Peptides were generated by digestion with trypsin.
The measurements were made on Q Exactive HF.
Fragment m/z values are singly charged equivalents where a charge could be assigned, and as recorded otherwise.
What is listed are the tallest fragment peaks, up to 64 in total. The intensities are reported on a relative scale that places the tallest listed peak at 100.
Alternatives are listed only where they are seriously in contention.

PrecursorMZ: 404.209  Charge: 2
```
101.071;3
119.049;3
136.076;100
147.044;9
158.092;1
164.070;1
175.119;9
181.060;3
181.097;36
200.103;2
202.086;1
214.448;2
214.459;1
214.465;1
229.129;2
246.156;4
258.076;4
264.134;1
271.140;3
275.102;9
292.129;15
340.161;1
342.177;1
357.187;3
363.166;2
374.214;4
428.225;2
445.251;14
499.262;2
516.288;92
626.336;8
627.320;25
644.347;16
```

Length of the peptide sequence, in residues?
Residue count: 7.

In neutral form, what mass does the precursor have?
M = (m/z − 1.00728) × 2 = 806.403 Da.

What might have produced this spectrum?
- YQAAQAR 99%

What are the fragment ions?
- immonium Q, 101.071
- immonium Y, 136.076
- y1-NH3, 158.092
- y1, 175.119
- internal QA, 200.103
- y2-NH3, 229.129
- y2, 246.156
- a2, 264.134
- internal QAA, 271.140
- b2-NH3, 275.102
- b2, 292.129
- internal AAQA, 342.177
- y3-NH3, 357.187
- b3, 363.166
- y3, 374.214
- y4-NH3, 428.225
- y4, 445.251
- y5-NH3, 499.262
- y5, 516.288
- y6-NH3, 627.320
- y6, 644.347

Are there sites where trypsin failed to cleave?
Zero missed sites.

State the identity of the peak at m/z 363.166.
That's b3 at m/z 363.166, in other words the first 3 residues (YQA), charge 1+.

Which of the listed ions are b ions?
b2 and b3.